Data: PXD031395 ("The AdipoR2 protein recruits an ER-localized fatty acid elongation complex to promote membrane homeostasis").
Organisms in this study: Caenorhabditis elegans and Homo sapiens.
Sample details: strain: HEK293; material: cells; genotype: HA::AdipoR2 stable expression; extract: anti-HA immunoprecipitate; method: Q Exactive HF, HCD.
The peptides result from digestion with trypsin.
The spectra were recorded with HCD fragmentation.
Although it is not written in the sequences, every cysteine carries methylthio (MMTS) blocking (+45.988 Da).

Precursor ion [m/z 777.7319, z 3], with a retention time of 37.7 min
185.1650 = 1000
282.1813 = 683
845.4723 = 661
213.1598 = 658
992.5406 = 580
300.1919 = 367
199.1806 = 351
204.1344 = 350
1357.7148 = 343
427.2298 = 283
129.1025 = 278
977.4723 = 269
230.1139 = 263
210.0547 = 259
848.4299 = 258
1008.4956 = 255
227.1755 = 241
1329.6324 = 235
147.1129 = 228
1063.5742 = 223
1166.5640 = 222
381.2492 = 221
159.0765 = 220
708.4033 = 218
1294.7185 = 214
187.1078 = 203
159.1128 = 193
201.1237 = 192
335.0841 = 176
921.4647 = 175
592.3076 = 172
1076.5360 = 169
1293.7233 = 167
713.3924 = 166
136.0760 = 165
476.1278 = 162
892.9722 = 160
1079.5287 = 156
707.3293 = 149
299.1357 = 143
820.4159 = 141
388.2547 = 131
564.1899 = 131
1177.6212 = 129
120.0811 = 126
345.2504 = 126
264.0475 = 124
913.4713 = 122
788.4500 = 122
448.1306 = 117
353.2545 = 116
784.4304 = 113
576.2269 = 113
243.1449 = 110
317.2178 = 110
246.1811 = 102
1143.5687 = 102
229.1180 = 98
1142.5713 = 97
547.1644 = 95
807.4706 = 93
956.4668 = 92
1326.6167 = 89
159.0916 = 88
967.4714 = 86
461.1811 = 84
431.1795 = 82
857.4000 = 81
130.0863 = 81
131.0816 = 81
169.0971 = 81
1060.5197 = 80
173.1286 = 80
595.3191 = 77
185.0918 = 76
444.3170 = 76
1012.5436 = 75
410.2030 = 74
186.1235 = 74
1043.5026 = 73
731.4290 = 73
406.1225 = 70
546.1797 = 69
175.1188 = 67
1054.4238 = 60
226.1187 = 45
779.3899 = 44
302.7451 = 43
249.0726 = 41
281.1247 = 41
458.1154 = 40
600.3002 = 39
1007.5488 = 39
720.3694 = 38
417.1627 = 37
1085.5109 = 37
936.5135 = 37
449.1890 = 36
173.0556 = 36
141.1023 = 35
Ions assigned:
* 147.1129 = y1
* 204.1344 = y2
* 317.2178 = y3
* 159.1128 = y3^2
* 388.2547 = y4
* 720.3694 = y7
* 848.4299 = y9
* 977.4723 = y10
* 1076.5360 = y11
* 595.3191 = y12^2
* 1357.7148 = y14
* 213.1598 = b2
* 300.1919 = b3
* 1142.5713 = b11
* 129.1025 = y1-18
* 130.0863 = y1-17
* 186.1235 = y2-18
* 187.1078 = y2-17
* 713.3924 = y8-64
* 784.4304 = y9-64
* 913.4713 = y10-64
* 1012.5436 = y11-64
* 1293.7233 = y14-64
* 282.1813 = b3-18
* 381.2492 = b4-18
* 956.4668 = b9-18
* 185.1650 = a2
* 281.1247 = int. PSN-18
* 299.1357 = int. PSN
* 427.2298 = int. PSNK
* 448.1306 = int. CPSN
* 449.1890 = int. LSVC
* 1143.5687 = b11+i
* 1294.7185 = y14-64+i
Likeliest peptide: VLSVCPSNKPAIVEAGGM[Oxidation]QALGK
Estimated probability: 99%
Alternatives: none
Elemental formula: C99H171N27O31S3 | Calculated mass: 2330.1796 Da | Share of listed intensity explained: 46% | Protein match: Junction plakoglobin (JUP, P14923) | Precursor neutral mass: 2330.174 Da | Stretches of unproven order: V1-L2, V4-K9, P10-A11, A15-G16, G17-Q19